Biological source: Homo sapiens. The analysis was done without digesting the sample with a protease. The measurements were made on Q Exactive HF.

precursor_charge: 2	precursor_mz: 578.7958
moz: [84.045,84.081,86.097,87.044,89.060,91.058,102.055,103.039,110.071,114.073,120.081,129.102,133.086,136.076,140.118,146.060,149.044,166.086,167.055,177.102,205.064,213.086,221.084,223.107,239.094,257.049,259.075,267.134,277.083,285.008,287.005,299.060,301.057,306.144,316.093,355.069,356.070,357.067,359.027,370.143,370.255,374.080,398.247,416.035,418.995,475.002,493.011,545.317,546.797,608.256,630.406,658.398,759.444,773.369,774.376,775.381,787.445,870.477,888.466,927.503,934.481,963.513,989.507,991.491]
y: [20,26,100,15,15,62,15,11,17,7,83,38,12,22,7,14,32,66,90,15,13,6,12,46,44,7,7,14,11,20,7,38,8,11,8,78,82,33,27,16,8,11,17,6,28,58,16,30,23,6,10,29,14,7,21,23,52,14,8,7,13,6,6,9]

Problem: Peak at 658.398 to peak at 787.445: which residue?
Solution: The peaks are 129.047 apart, matching glutamate (E) with residue mass 129.043.

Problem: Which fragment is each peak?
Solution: 166.086 y(1)+ +F, 223.107 y(2)+ +G, 370.143 y(3)+ +M(+15.99), 398.247 b(3)+ +RQI, 545.317 b(4)+ +F, 658.398 b(5)+ +L, 787.445 b(6)+ +E, 934.481 b(7)+ +M(+15.99), 991.491 b(8)+ +G, 306.144 y(3)-CH4SO+, 870.477 b(7)-CH4SO+, 927.503 b(8)-CH4SO+, 370.255 a(3)+, 630.406 a(5)+, 759.444 a(6)+, 546.797 p-CH4SO++, 84.045 Imm-E-H2O, 86.097 Imm-L/I, 102.055 Imm-E, 120.081 Imm-F

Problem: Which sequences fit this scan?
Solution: RQIFLEM(+15.99)GF (confidence 99%)

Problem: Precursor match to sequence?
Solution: Using the theoretical m/z of 578.7946, one obtains an error of +2.1 ppm.